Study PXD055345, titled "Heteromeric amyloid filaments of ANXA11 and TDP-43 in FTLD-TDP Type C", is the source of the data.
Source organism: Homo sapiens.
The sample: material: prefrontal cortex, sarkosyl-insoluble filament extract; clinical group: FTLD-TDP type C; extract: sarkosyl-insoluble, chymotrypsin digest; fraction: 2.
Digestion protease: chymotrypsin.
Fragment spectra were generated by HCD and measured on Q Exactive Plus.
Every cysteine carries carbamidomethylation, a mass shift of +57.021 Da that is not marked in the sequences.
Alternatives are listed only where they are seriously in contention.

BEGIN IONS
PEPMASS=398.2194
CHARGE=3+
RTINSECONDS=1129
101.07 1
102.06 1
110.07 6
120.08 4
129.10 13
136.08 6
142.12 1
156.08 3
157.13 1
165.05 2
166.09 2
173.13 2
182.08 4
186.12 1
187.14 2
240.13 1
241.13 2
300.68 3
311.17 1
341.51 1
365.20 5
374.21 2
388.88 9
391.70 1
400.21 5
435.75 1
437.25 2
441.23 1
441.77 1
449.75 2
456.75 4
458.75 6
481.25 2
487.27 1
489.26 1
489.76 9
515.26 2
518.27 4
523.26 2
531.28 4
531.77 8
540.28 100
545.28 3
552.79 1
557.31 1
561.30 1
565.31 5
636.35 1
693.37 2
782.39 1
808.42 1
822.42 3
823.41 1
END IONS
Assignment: ITREGAQRVY
How sure: 0.99
Next best: none close
Modified residues: none | Theoretical neutral mass: 1191.6360 Da | Precursor mass error: +0.3 ppm | Protein match: Ephrin type-A receptor 4 (EPHA4, P54764) | Observed mass: 1191.636 Da
Matched peaks: 182.08 = y_1, 437.25 = y_3, 565.31 = y_4, 636.35 = y_5, 693.37 = y_6, 822.42 = y_7, 489.76 = y_8++, 540.28 = y_9++, 186.12 = b_3++, 557.31 = b_5, 456.75 = b_8++, 481.25 = y_8-NH3++, 531.28 = y_9-H2O++, 531.77 = y_9-NH3++, 187.14 = a_2, 101.07 = immonium Q, 102.06 = immonium E, 136.08 = immonium Y